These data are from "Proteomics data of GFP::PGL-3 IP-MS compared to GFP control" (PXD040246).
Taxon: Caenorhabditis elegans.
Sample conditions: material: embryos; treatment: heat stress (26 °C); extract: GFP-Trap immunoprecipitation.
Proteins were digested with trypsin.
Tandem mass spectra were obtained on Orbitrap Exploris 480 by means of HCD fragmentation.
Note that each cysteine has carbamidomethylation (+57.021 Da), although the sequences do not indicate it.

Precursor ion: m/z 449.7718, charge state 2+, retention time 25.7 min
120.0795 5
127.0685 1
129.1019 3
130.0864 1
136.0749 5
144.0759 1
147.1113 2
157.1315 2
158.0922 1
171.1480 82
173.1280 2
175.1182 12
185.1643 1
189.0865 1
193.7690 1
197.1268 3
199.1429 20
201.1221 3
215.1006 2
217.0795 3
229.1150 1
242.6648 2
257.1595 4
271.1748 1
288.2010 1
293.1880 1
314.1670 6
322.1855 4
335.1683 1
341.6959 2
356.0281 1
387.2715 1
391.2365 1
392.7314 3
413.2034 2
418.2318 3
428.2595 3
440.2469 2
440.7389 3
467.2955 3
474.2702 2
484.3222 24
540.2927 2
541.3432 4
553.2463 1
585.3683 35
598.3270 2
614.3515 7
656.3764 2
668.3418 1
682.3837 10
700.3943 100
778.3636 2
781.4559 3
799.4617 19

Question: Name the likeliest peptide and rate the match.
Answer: VVDTPVIR
Confidence in the match: high, 99%
Alternative assignments: nothing close

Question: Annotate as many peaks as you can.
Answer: 158.09 -> y1-NH3, 171.15 -> a2, 175.12 -> y1, 189.09 -> int DT-CO, 197.13 -> int PV, 199.14 -> b2, 215.10 -> int VD, 217.08 -> int DT, 242.66 -> y4++, 271.17 -> y2-NH3, 288.20 -> y2, 293.19 -> y5++, 314.17 -> b3, 341.70 -> y6-H2O++, 387.27 -> y3, 413.20 -> int VDTP, 467.30 -> y4-NH3, 484.32 -> y4, 585.37 -> y5, 682.38 -> y6-H2O, 700.39 -> y6, 781.46 -> y7-H2O, 799.46 -> y7